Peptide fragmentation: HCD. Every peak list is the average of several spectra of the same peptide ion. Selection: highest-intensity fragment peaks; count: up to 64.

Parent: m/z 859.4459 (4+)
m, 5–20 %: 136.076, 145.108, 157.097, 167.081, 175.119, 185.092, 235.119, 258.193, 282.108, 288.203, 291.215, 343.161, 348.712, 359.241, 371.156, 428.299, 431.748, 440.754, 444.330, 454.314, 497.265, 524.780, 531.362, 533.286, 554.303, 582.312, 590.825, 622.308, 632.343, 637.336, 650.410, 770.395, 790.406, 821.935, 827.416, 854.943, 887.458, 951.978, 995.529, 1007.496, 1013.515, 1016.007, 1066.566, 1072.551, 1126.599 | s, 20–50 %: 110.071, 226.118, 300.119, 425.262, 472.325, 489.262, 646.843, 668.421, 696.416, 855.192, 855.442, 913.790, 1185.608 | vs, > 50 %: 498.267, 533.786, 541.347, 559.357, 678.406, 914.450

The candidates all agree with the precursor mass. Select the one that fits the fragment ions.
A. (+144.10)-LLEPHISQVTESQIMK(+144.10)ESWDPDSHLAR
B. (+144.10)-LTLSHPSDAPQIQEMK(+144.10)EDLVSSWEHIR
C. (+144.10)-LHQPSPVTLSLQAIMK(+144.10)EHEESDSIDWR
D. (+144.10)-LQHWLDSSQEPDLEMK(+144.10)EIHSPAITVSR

(+144.10)-LTLSHPSDAPQIQEMK(+144.10)EDLVSSWEHIR, labeled B. The matched b and y ions number 4 for A, 28 for B, 3 for C and 2 for D.

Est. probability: 99%
Fragment annotation:
m/z 110.071: immonium H
m/z 145.108: cleaved tag
m/z 157.097: int PS-CO
m/z 167.081: int PS-H2O
m/z 175.119: y1
m/z 185.092: int PS
m/z 226.118: int PQ
m/z 235.119: int HP
m/z 258.193: b1
m/z 282.108: int PSD-H2O
m/z 288.203: y2
m/z 300.119: int PSD
m/z 348.712: b5²⁺
m/z 359.241: b2
m/z 371.156: int PSDA
m/z 425.262: y3
m/z 431.748: b7-H2O²⁺
m/z 440.754: b7²⁺
m/z 444.330: a3
m/z 454.314: b3-H2O
m/z 472.325: b3
m/z 489.262: b8-H2O²⁺
m/z 498.267: b8²⁺
m/z 524.780: b9-H2O²⁺
m/z 531.362: a4
m/z 533.286: int EMK(+144.10)
m/z 533.786: b9²⁺
m/z 541.347: b4-H2O
m/z 554.303: y4
m/z 559.357: b4
m/z 582.312: b10²⁺
m/z 637.336: b11-H2O²⁺
m/z 668.421: a5
m/z 678.406: b5-H2O
m/z 696.416: b5
m/z 770.395: b18³⁺
m/z 790.406: y18³⁺
m/z 821.935: y12²⁺
m/z 827.416: y6
m/z 854.943: parent-H2O⁴⁺
m/z 855.192: parent-NH3⁴⁺
m/z 855.442: parent-NH3⁴⁺+i
m/z 887.458: y13²⁺
m/z 913.790: y22³⁺
m/z 914.450: y7
m/z 951.978: y14²⁺
m/z 995.529: b8
m/z 1007.496: y15-NH3²⁺
m/z 1013.515: y8
m/z 1016.007: y15²⁺
m/z 1066.566: b9
m/z 1072.551: y16²⁺
m/z 1126.599: y9